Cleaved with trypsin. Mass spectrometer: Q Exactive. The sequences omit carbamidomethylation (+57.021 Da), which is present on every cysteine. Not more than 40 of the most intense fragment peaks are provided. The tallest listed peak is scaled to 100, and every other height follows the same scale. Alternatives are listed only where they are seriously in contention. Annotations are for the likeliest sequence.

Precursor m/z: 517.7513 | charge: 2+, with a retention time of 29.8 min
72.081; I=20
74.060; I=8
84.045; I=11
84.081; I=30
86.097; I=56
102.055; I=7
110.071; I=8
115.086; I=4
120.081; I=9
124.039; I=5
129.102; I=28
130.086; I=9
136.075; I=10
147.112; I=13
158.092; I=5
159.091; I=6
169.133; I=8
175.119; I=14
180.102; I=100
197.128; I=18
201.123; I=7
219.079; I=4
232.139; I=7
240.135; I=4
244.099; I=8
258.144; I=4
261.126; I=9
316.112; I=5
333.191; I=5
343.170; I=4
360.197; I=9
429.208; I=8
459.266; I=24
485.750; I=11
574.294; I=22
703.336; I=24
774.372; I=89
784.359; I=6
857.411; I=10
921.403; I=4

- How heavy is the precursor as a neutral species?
  First m/z − 1.00728, then × 2: 1033.488 Da.

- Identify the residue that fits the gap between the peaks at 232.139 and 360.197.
  They sit 128.058 apart, and that matches glutamine (Q) (residue mass 128.059).

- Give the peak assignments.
  175.119 (y1), 232.139 (y2), 360.197 (y3), 459.266 (y4), 574.294 (y5), 703.336 (y6), 774.372 (y7), 921.403 (y8), 261.126 (b2), 158.092 (y1-17), 343.170 (y3-17), 857.411 (y8-64), 197.128 (b2-64), 485.750 (prec-64^2+), 219.079 (internal-M(ox)A), 316.112 (internal-AED), 72.081 (Imm-V), 84.045 (Imm-E-18), 86.097 (Imm-L/I), 102.055 (Imm-E)

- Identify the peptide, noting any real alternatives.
  * LM(ox)AEDVQGR	0.99

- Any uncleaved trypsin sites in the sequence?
  Zero.

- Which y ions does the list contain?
  y1, y2, y3, y4, y5, y6, y7 and y8.

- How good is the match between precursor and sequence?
  The error is +1.7 ppm relative to the theoretical m/z of 517.7504.